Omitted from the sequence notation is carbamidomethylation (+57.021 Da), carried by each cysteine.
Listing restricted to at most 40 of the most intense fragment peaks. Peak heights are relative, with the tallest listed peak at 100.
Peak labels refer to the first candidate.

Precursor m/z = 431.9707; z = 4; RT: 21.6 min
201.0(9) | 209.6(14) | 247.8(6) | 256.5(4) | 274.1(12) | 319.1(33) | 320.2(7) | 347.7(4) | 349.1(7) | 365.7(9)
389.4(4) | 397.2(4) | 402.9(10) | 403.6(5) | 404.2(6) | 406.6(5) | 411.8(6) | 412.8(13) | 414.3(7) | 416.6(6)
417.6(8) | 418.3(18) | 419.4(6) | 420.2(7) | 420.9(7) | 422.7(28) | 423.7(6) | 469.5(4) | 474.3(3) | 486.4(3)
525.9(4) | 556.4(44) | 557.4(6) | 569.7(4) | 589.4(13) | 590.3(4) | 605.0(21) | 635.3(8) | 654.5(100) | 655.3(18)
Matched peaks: 319.1: y(3); 418.3: y(4); 209.6: y(4)²⁺; 412.8: y(8)²⁺; 402.9: y(11)³⁺; 556.4: b(9)²⁺; 605.0: b(10)²⁺; 654.5: b(11)²⁺; 419.4: y(4) M+1
Sequences that fit: {"KEFDEDHPLPVVGSR": 0.90}
Modifications: none
Molecular formula: C76H117N21O25
Theoretical neutral mass: 1723.8529 Da
Bond coverage: 6 of 14
Protein: Large ribosomal subunit protein uL15/eL18 domain-containing protein (Tb05.6E7.1030, Q57U68)
Protein's organism: Trypanosoma brucei
Residues the ladder does not order: K1-D4, E5-H7, P8-L9, G13-R15

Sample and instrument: The sample under study is from Trypanosoma brucei brucei TREU927. Digestion protease: trypsin. What were the spectra measured on? LTQ Orbitrap Elite. The fragment scans are low resolution (about ±0.5 m/z).